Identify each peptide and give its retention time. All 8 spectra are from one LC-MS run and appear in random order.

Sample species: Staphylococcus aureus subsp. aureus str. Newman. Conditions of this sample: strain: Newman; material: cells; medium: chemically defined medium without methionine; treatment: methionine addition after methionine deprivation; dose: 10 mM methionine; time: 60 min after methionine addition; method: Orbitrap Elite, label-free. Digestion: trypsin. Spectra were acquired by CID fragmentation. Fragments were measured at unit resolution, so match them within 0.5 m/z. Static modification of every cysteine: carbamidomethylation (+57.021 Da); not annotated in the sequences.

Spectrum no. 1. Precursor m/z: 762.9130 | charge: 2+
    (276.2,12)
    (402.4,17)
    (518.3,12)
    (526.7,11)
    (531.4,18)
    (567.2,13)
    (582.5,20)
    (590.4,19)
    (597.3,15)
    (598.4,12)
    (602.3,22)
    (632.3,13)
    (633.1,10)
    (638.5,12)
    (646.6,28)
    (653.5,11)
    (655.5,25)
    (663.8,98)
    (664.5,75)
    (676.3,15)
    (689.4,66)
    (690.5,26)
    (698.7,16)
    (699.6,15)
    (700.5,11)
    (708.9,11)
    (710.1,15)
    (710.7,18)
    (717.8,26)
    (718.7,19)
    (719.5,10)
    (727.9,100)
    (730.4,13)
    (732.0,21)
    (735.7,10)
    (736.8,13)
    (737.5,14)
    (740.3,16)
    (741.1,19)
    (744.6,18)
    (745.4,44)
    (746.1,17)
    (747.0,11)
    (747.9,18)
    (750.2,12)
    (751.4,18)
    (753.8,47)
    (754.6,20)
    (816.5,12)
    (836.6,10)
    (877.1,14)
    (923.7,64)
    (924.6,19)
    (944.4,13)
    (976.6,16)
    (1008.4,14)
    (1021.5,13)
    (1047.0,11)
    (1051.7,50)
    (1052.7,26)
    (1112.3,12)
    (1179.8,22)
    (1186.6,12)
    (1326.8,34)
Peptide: VVFQQYAGTEVKR
ID confidence: 0.99
Next best: none
Peak identities:
y3	402.4
y9++	526.7
y4	531.4
y10++	590.4
y11++	663.8
y6	689.4
y6 isotope	690.5
a6	737.5
p-H2O++	753.8
b7	836.6
y8	923.7
y8 isotope	924.6
b9-H2O	976.6
y9	1051.7
y9 isotope	1052.7
y10	1179.8
y11	1326.8
Eluted at 43.6 min

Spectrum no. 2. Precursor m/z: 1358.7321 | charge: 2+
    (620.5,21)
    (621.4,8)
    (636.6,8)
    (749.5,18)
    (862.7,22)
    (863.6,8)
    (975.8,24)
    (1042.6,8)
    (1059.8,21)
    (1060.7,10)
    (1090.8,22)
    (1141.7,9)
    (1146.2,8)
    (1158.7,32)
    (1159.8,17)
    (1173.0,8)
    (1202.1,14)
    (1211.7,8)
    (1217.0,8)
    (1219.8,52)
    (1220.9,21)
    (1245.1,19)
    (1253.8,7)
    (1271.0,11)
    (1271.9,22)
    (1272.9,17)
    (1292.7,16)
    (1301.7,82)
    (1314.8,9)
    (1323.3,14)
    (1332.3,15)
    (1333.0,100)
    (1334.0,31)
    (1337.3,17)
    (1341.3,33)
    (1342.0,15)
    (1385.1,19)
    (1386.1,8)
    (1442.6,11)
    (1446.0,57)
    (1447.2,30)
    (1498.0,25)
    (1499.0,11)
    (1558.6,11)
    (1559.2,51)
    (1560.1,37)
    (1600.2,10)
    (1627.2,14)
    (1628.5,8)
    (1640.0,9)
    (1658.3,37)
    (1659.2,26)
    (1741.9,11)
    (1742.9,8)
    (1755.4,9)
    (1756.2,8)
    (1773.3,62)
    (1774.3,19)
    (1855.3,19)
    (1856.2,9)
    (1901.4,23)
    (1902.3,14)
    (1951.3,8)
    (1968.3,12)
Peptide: DLGSSIENKDVLIIEDILETGTTLK
ID confidence: 0.99
Next best: none
Peak identities:
y6	620.5
y6 isotope	621.4
b12++	636.6
y7	749.5
y8	862.7
y8 isotope	863.6
y9	975.8
b10-NH3	1042.6
b10	1059.8
b10 isotope	1060.7
y10	1090.8
b11-NH3	1141.7
b11	1158.7
b11 isotope	1159.8
y21++	1173.0
y11	1219.8
y11 isotope	1220.9
y23++	1245.1
b12-H2O	1253.8
b12	1271.9
b12 isotope	1272.9
y12	1333.0
y12 isotope	1334.0
b13	1385.1
b13 isotope	1386.1
y13	1446.0
y13 isotope	1447.2
b14	1498.0
b14 isotope	1499.0
y14	1559.2
y14 isotope	1560.1
b15	1627.2
y15	1658.3
y15 isotope	1659.2
b16	1741.9
b16 isotope	1742.9
y16	1773.3
y16 isotope	1774.3
b17	1855.3
b17 isotope	1856.2
y17	1901.4
y17 isotope	1902.3
b18-NH3	1951.3
b18	1968.3
Eluted at 149.6 min

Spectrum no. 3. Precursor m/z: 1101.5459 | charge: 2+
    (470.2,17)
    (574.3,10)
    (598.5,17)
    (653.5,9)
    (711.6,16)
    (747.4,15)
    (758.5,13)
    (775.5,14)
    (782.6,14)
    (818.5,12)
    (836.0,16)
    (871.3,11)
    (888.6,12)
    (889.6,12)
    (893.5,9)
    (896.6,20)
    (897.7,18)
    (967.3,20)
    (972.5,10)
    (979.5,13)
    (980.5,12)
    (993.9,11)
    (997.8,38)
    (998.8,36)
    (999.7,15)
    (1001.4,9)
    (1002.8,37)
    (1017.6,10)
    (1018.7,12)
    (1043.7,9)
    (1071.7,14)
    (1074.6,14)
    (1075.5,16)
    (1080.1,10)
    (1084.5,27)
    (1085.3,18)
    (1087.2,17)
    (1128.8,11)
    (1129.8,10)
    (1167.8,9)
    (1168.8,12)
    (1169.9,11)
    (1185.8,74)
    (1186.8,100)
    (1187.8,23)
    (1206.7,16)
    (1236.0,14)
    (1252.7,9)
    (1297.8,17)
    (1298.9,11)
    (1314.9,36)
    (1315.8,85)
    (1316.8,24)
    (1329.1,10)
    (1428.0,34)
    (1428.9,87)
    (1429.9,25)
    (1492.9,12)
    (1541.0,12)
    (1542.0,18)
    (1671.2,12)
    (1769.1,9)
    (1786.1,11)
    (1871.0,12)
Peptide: AQAFDEILEGMTNAIQHSVK
ID confidence: 0.99
Next best: none
Peak identities:
y4	470.2
y5	598.5
y6	711.6
a7	747.4
b7-NH3	758.5
b7	775.5
y7	782.6
b8	888.6
y8	896.6
y9	997.8
b9	1017.6
b10	1074.6
y10	1128.8
y10 isotope	1129.8
y11-H2O	1167.8
y11-NH3	1168.8
y11-NH3 isotope	1169.9
y11	1185.8
y12-NH3	1297.8
y12-NH3 isotope	1298.9
y12	1314.9
y13	1428.0
y14	1541.0
Eluted at 141.4 min

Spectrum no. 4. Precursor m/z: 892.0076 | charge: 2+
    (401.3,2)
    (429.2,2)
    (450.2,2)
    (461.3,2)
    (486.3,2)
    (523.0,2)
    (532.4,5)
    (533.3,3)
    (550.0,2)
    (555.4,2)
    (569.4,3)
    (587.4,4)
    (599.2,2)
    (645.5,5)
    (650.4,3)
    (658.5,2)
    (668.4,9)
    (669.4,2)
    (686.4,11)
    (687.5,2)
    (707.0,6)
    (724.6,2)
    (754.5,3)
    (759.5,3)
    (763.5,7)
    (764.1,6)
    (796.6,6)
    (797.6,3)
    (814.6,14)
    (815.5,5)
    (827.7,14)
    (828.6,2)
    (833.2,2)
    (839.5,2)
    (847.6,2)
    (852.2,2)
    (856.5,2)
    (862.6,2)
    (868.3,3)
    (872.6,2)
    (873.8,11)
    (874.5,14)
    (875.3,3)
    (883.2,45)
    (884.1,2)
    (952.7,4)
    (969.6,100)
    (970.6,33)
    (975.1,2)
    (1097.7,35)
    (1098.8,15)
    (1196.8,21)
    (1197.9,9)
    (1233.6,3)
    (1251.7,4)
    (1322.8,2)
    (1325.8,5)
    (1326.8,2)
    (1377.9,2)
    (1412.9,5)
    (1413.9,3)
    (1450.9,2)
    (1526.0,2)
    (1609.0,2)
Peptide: EKLSEVKPLNIAQASR
ID confidence: 0.99
Next best: none
Peak identities:
y4	461.3
y5	532.4
b5-H2O	569.4
b5	587.4
y6	645.5
b6-H2O	668.4
b6	686.4
b6 isotope	687.5
y13++	707.0
y14-H2O++	754.5
y7	759.5
y14++	763.5
b7-H2O	796.6
b7	814.6
b7 isotope	815.5
y15++	827.7
p-H2O++	883.2
y9	969.6
y9 isotope	970.6
y10	1097.7
y10 isotope	1098.8
y11	1196.8
y11 isotope	1197.9
b11	1251.7
b12	1322.8
y12	1325.8
y12 isotope	1326.8
y13	1412.9
y13 isotope	1413.9
b13	1450.9
y14	1526.0
b15	1609.0
Eluted at 49.9 min

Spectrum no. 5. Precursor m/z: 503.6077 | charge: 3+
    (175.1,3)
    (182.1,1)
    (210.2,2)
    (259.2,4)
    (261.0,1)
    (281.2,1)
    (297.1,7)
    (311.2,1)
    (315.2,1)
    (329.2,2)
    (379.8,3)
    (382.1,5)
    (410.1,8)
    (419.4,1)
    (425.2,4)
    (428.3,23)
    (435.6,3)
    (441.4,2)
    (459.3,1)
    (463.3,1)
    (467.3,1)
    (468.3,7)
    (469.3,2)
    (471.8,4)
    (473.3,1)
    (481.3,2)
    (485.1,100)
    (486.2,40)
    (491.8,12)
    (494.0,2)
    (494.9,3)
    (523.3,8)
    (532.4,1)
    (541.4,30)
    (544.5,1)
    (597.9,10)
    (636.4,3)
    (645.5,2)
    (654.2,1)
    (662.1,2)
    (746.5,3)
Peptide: EGQILLPHHTHAR
ID confidence: 0.99
Next best: none
Peak identities:
y1	175.1
b3-H2O	297.1
y6++	379.8
b4-H2O	410.1
b4 or y7++	428.3
y8++	485.1
b5-H2O	523.3
b5 or y9++	541.4
y10++	597.9
b6-H2O	636.4
Eluted at 14.0 min

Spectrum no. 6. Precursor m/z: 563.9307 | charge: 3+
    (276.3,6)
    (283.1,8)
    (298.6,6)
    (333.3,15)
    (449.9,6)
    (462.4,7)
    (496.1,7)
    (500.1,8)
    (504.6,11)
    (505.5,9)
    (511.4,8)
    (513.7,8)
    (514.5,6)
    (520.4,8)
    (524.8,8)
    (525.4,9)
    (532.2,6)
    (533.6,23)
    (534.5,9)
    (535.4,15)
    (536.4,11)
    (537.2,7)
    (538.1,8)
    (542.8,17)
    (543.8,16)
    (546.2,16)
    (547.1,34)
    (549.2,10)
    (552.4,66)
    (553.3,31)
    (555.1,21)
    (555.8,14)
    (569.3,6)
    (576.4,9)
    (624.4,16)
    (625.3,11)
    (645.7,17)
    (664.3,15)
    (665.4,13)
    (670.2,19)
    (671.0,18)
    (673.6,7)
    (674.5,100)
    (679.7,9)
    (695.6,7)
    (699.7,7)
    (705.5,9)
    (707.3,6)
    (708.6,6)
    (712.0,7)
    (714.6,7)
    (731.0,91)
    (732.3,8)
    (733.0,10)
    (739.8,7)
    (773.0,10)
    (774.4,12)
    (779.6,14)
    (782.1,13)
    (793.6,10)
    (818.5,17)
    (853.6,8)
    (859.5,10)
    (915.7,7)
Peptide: IHM[Oxidation]IIGTDEESDWK
ID confidence: 0.99
Next best: none
Peak identities:
y2	333.3
b4	511.4
b9++	513.7
y9++	533.6
y4	535.4
b5	624.4
y5	664.3
b12++	679.7
Eluted at 60.0 min

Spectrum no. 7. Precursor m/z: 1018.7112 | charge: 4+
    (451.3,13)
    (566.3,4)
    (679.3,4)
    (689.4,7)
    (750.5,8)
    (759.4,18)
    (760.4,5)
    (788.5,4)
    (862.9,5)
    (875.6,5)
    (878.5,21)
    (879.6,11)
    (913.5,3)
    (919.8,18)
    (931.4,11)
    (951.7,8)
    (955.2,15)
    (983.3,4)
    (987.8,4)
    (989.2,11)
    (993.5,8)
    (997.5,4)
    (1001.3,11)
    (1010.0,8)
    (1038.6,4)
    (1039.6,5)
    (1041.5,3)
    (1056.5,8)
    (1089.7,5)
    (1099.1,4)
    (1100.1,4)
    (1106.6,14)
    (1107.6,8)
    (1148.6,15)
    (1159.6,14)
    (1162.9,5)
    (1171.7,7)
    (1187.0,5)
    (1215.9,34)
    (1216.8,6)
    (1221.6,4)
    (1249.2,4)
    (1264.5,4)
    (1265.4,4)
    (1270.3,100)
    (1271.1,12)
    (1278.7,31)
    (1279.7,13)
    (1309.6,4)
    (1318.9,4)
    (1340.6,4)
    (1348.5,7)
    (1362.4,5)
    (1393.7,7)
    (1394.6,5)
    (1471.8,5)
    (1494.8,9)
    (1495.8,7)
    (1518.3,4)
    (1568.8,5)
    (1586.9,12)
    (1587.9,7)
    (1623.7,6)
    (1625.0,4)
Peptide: TYYSDFESDIKSPNTEIYQHEM[Oxidation]PGGQYSNLSQQAK
ID confidence: 0.98
Next best: none
Peak identities:
b6-H2O	759.4
b6-H2O isotope	760.4
y7	788.5
y8	875.6
b23+++	931.4
y26+++	989.2
b8	993.5
y9	1038.6
y18++	1041.5
y10-H2O or y30+++	1148.6
y32+++	1215.9
b10	1221.6
y22++	1270.3
y24++	1362.4
Eluted at 85.0 min

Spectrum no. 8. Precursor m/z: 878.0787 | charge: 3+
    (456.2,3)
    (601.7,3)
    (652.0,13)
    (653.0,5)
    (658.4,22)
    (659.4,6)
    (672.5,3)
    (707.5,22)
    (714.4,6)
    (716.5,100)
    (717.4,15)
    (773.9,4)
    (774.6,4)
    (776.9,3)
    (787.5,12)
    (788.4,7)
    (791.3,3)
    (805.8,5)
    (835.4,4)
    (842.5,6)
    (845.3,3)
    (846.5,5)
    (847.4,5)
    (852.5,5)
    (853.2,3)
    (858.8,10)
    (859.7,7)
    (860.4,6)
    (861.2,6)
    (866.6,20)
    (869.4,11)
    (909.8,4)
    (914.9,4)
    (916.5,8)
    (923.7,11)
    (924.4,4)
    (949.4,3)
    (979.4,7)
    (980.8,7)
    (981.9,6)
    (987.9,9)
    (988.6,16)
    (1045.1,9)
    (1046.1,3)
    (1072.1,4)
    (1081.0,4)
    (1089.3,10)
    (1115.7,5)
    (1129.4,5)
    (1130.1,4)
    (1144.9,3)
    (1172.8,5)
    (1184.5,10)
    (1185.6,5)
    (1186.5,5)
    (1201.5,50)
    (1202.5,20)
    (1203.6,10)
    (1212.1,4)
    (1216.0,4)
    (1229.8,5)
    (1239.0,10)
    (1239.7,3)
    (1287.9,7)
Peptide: RAVESEYNHDERTEEEPSVLSR
ID confidence: 0.99
Next best: none
Peak identities:
b4	456.2
y11++	652.0
y6	658.4
y6 isotope	659.4
b6	672.5
y12-H2O++	707.5
y12++	716.5
y13++	773.9
y7	787.5
y7 isotope	788.4
b7	835.4
y14++	842.5
b14++	858.8
y8	916.5
b15++	923.7
b8	949.4
b16++	987.9
y18++	1089.3
b10-NH3	1184.5
b10-NH3 isotope	1185.6
b10	1201.5
b10 isotope	1202.5
y21++	1239.0
Eluted at 34.4 min